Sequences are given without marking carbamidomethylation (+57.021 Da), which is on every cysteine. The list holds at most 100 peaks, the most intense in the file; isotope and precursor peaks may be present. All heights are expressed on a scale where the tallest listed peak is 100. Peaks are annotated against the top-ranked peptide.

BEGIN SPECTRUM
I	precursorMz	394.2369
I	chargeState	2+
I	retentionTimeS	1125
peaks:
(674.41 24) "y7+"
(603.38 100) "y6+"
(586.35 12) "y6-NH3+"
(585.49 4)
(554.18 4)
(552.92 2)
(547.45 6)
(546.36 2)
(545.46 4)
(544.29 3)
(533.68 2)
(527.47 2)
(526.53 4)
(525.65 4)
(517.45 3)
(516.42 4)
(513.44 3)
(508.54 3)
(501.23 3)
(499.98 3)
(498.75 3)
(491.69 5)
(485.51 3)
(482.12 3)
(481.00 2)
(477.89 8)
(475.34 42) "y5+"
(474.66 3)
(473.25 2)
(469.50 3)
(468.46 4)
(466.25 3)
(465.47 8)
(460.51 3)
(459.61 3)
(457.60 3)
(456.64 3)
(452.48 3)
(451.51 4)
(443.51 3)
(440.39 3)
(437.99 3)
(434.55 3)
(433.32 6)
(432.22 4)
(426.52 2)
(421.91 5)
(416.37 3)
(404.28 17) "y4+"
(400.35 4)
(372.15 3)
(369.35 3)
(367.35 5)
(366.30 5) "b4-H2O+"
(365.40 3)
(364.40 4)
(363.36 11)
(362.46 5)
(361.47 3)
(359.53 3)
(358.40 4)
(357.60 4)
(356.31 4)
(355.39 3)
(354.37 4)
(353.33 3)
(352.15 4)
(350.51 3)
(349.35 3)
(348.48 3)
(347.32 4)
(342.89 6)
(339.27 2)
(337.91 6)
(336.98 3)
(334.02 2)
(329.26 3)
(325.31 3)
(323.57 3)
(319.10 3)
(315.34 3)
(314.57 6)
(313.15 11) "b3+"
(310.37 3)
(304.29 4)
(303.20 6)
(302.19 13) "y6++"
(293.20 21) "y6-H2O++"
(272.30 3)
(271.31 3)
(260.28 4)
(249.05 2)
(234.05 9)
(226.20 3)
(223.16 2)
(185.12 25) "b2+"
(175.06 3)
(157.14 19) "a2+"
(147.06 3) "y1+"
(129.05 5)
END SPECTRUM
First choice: IAKAAGEK (prob. 0.50); or LAQLQSK (prob. 0.10); or LAQIQSK (prob. 0.10); or another sequence or form (prob. 0.30)

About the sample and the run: The specimen is from Rattus norvegicus. Sample details: material: brain membranes; extract: affinity purified protein complexes, in-gel tryptic digest. The enzyme used for digestion was trypsin. The experiment used LTQ Orbitrap Elite as its mass spectrometer. Fragments were measured at unit resolution, so match them within 0.5 m/z.